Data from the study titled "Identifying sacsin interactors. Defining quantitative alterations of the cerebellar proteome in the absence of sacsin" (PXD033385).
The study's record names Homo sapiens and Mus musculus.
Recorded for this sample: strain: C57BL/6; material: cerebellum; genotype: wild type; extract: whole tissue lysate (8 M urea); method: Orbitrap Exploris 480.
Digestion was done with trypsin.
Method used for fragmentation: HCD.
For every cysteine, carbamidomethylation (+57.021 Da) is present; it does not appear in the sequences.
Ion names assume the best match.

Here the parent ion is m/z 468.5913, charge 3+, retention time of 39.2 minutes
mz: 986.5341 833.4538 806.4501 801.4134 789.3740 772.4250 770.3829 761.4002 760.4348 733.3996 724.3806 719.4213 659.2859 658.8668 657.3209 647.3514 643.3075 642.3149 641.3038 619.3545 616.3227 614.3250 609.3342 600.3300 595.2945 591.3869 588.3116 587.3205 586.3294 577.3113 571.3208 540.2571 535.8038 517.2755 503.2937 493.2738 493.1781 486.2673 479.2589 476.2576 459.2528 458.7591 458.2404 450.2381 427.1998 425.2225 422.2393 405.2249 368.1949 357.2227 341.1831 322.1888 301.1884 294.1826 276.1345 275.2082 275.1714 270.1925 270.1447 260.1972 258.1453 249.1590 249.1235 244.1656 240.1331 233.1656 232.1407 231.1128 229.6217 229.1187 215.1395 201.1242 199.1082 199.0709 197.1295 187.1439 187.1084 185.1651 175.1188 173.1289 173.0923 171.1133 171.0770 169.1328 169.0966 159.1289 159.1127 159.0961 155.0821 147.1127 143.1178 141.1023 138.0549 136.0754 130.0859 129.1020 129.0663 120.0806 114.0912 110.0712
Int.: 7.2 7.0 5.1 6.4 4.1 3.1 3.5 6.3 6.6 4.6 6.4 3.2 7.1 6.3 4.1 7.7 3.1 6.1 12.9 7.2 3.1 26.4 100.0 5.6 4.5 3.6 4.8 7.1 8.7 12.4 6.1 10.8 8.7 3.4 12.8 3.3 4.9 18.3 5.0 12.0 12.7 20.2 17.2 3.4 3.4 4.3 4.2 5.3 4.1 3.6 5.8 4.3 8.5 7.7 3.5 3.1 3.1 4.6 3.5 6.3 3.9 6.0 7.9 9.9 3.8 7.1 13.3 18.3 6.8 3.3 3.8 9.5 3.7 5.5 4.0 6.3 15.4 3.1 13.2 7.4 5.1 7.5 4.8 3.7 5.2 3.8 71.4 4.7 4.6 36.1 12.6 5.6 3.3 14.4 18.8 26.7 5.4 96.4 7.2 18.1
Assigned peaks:
175.1188  y1
232.1407  y2
458.2404  y4
229.6217  y4^2
571.3208  y5
801.4134  y7
479.2589  y8^2
535.8038  y9^2
609.3342  y10^2
658.8668  y11^2
187.1084  b2
833.4538  b7
600.3300  y10-H2O^2
169.0966  b2-H2O
586.3294  b5-NH3
159.1127  a2
120.0806  imm(F)
Peptide call: SVFLRTELPEGR, 0.99
Formula: C62H102N18O19
Calculated monoisotopic mass: 1402.7569 Da
Precursor error: -3.4 ppm
Matched intensity: 39%
Backbone bonds with an ion: 9 of 11
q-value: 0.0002